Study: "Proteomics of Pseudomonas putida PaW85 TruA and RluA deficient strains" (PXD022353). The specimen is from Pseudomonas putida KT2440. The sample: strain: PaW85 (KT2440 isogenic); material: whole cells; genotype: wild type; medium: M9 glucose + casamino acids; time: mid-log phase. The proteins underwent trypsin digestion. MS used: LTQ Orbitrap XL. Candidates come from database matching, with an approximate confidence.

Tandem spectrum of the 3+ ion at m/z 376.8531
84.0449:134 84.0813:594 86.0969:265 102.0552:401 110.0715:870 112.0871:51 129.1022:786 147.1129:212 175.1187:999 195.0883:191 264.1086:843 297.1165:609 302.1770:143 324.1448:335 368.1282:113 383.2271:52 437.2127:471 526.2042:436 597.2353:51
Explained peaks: y1 at 147.1129 | y5^2 at 302.1770 | b2 at 324.1448 | b4 at 526.2042 | b5 at 597.2353 | y1-H2O at 129.1022 | immonium E-H2O at 84.0449 | immonium K-NH3 at 84.0813 | immonium E at 102.0552 | immonium H at 110.0715
Possible identities:
#1 HWSDAEQKK (98%)
Modified residues: none
Formula: C49H73N15O16
Calculated monoisotopic mass: 1127.5360 Da
Explained intensity: 52%
Protein: Type I restriction enzyme EcoAI R protein (hsdR, Q88DS9)
Protein's organism: Pseudomonas putida
Precursor neutral mass: 1127.537 Da